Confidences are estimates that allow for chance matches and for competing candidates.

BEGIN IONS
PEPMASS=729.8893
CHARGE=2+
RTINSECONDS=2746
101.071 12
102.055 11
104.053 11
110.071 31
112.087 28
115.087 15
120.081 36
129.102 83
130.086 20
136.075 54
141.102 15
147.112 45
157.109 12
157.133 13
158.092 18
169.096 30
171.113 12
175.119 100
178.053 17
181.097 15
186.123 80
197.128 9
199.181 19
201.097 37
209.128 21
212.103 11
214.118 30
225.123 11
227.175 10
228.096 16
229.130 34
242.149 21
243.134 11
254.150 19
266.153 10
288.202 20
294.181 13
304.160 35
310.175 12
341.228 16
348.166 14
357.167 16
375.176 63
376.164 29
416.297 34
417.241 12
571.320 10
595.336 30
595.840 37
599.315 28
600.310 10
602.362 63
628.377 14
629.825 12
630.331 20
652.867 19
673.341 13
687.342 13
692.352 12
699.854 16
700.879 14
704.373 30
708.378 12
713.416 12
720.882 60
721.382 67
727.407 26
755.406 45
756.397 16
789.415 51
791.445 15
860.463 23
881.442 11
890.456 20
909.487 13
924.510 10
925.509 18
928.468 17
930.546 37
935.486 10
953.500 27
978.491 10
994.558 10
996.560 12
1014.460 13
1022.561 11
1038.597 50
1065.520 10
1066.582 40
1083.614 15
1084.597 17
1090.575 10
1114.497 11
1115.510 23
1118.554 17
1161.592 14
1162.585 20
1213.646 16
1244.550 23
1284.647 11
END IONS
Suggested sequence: IAREEGVPTLW(diox)R
Confidence: probable
Modified residues: dioxidation on W11
Theoretical neutral mass: 1457.7627 Da
Mass error: +0.9 ppm
Matched intensity: 34%
Bonds covered: 7 of 11
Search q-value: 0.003
Species: Rattus norvegicus
Neutral mass: 1457.764 Da
Order not fixed by the main ion series: A2-R3, G6-V7, P8-T9
Peak assignments:
imm. E: 102.055
imm. R-NH3: 112.087
y1-H2O: 157.109
a2: 157.133
y1-NH3: 158.092
y1: 175.119
internal-GVP: 254.150
b3: 341.228
y2-H2O: 375.176
y2-NH3: 376.164
a5: 571.320
b5: 599.315
y11(2+): 673.341
y5-NH3: 687.342
y5: 704.373
parent-H2O(2+): 720.882
parent-NH3(2+): 721.382
a7: 727.407
b7: 755.406
y7: 860.463
a9: 925.509
b9-H2O: 935.486
b9: 953.500
a10: 1038.597
b10: 1066.582
y9: 1118.554
b11: 1284.647

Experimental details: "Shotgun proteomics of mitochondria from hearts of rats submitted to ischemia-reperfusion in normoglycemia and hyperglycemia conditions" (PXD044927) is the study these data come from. The sample derives from Rattus norvegicus. The sample: material: cardiac mitochondria; treatment: ex vivo ischemia-reperfusion; medium: hyperglycemic Krebs-Henseleit buffer. The digest was prepared with trypsin. Run on Q Exactive HF.